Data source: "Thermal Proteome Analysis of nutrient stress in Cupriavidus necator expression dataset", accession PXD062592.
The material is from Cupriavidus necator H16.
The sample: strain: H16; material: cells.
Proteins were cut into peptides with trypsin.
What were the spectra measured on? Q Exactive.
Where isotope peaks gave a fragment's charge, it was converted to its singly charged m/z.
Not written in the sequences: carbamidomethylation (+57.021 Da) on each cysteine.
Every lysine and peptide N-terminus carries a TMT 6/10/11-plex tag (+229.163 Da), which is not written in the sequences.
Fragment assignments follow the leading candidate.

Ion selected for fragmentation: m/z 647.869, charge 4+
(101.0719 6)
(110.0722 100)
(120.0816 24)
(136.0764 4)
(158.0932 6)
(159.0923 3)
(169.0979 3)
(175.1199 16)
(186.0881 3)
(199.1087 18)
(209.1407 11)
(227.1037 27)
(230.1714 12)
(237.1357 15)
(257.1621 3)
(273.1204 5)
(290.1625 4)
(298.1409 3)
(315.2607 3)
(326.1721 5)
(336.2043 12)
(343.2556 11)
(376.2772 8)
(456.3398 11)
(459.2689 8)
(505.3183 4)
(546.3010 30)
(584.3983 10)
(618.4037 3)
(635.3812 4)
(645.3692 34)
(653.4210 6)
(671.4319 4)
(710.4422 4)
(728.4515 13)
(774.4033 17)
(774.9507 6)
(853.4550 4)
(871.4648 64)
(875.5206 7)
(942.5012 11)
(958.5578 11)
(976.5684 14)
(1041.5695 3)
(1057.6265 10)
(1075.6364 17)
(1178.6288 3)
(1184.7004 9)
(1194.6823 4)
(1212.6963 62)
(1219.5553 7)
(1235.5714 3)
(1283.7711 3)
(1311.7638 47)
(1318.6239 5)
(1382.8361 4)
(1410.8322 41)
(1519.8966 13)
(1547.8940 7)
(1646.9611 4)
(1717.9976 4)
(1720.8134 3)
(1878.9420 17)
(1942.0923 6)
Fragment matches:
110.0722 H immonium
871.4648 y8
1212.6963 b9
1311.7638 b10
1410.8322 b11
645.3692 y6
546.3010 y5
227.1037 int(PE)
120.0816 F immonium
199.1087 int(PE-CO)
1075.6364 b8
175.1199 y1
237.1357 int(VH)
976.5684 b7
728.4515 b5
1519.8966 a12
230.1714 tag ion
336.2043 int(VHV)
456.3398 b2
343.2556 b1
942.5012 y9
958.5578 b7-H2O
209.1407 int(VH-CO)
1057.6265 b8-H2O
584.3983 b3
1184.7004 a9
459.2689 y4
1547.8940 b12
875.5206 b6
158.0932 y1-NH3
653.4210 b4-H2O
101.0719 Q immonium
326.1721 int(PEV)
273.1204 int(QSG)
710.4422 b5-H2O
1194.6823 b9-H2O
671.4319 b4
853.4550 y8-H2O
1717.9976 b14
1646.9611 b13
1382.8361 a11
1041.5695 y10
1283.7711 a10
315.2607 a1
257.1621 y2-NH3
1178.6288 y11
169.0979 int(AP)
298.1409 int(APE)
186.0881 int(GQ)
Peptide matches:
* LLQSGFTVHVVHVAPEVSGQVR (confidence 0.99)
Explained intensity: 89%; Cleavages seen: 18 of 21; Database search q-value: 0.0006; Residues whose order the peaks leave open: P15-E16, G19-V21